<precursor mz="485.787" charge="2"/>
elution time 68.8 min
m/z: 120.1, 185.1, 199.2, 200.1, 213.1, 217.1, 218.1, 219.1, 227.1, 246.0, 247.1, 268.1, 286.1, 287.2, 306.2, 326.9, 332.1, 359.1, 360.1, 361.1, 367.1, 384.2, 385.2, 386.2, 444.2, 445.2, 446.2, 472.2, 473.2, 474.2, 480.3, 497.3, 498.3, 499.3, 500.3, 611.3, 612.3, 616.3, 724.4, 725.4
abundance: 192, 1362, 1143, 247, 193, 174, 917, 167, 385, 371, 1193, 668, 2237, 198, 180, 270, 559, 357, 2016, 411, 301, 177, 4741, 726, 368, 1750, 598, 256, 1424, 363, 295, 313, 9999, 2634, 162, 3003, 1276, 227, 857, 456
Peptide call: QLQQLNVK [fair, 65%]; alternatively another sequence or form [speculative, 35%]
Neutral mass: 969.559 Da
Fragment annotation:
246.0,y2
360.1,y3
361.1,y3 isotope
473.2,y4
474.2,y4 isotope
480.3,b4-H2O
498.3,b4
499.3,b4 isotope
611.3,b5
612.3,b5 isotope

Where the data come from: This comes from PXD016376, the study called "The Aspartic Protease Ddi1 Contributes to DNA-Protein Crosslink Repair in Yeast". The sample material stems from Saccharomyces cerevisiae. Experimental condition: material: chromatin fraction. Enzyme: trypsin. Instrument: Orbitrap Fusion, HCD. Low-resolution MS/MS; allow 0.5 m/z on fragment masses.